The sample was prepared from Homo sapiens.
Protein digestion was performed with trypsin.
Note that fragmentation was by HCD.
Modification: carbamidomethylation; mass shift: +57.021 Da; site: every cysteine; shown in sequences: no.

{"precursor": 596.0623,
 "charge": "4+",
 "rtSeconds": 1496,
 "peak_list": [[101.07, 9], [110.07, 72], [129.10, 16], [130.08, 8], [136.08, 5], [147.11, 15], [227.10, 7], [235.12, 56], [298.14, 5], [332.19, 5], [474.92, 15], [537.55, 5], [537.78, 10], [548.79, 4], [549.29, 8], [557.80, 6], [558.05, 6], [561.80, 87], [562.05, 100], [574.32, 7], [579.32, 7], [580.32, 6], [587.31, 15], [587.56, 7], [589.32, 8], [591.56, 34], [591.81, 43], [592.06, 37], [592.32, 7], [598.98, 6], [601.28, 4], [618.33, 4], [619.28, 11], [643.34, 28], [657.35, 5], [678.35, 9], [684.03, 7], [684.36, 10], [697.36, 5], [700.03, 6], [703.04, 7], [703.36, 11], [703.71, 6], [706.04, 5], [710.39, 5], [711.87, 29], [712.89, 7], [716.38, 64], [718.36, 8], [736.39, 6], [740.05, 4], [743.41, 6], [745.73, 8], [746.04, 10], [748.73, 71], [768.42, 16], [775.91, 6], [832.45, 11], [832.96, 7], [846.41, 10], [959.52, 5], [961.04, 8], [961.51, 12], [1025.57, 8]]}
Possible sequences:
1. HPPEASVQIHQVSRIDGPTGQK (0.99)
Mods: none
Calculated monoisotopic mass: 2380.2248 Da
Protein match: Latent-transforming growth factor beta-binding protein 1 (LTBP1, Q14766)
Location: 489-510
Neutral mass: 2380.220 Da
Stretches of unproven order: E4-S6, V12-D16, G17-T19, G20-Q21
Peak labels: y1 (147.11), y3 (332.19), y6 (587.31), y11^2 (579.32), y12^2 (643.34), y13^2 (711.87), y13^3 (474.92), y14^2 (768.42), y15^2 (832.45), y19^3 (684.03), y20^3 (716.38), y21^3 (748.73), y21^4 (561.80), b2 (235.12), b6 (619.28), b7 (718.36), b8 (846.41), b10^2 (548.79), b16^3 (598.98), b21^3 (745.73), y1-H2O (129.10), y1-NH3 (130.08), y13-NH3^2 (703.36), b6-H2O (601.28), precursor-H2O^4 (591.56), precursor-NH3^4 (591.81), internal PE (227.10), internal PEA (298.14), Q immonium (101.07), H immonium (110.07), y21^4+i (562.05), precursor-NH3^4+i (592.06), y19^3+i (684.36)